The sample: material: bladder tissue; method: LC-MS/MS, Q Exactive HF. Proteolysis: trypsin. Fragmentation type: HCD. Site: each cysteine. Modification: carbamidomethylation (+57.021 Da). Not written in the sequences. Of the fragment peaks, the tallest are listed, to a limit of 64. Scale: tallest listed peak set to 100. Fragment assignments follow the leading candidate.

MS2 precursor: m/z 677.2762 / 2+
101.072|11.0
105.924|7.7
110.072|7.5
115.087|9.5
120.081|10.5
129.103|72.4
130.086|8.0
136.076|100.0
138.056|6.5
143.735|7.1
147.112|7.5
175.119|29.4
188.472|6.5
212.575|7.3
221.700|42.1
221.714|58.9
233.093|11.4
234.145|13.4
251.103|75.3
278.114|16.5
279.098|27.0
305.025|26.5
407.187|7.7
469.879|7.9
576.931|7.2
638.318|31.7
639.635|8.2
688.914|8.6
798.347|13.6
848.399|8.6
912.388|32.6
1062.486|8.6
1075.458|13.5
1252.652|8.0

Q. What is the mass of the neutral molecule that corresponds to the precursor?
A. In daltons, 1352.538, from (m/z − 1.00728) × 2.

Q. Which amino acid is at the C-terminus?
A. Lysine (K).

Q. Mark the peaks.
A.
y1	147.112
y2	234.145
y6	638.318
y7	798.347
y8	912.388
y9	1075.458
b2	279.098
y1-H2O	129.103
y1-NH3	130.086
a2	251.103
internal YN	278.114
Imm-Y	136.076

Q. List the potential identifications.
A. DYYNCSAM[+15.9949]VSK, 99%

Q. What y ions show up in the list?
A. y1, y2, y6, y7, y8 and y9.

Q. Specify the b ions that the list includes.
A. b2.